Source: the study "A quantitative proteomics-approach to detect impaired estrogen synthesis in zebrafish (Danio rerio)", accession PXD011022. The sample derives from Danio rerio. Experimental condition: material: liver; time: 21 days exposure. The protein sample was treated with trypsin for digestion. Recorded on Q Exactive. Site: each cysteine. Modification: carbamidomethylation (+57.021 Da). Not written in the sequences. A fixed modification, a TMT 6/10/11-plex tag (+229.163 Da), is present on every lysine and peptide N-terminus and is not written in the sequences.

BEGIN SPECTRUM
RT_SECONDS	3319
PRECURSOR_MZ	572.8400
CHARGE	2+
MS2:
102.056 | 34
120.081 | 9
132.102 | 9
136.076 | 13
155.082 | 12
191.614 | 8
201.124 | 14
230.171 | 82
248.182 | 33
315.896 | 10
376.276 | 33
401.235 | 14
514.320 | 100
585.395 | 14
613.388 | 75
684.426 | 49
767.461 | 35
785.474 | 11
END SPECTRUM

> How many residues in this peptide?
A total of 9 residues.

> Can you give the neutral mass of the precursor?
The value is 1143.665 Da, the product of (m/z − 1.00728) and 2.

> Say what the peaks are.
y1 = 132.102; b2 = 401.235; b3 = 514.320; b4 = 613.388; b5 = 684.426; b6 = 785.474; b6-H2O = 767.461; a4 = 585.395; immonium E = 102.056; intact tag = 230.171

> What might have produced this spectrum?
NGLVATEVL
Conf.: 99%

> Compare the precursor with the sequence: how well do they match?
m/z calculated: 572.8424. Resulting error: -4.2 ppm.

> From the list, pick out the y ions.
y1.

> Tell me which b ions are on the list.
b2, b3, b4, b5 and b6.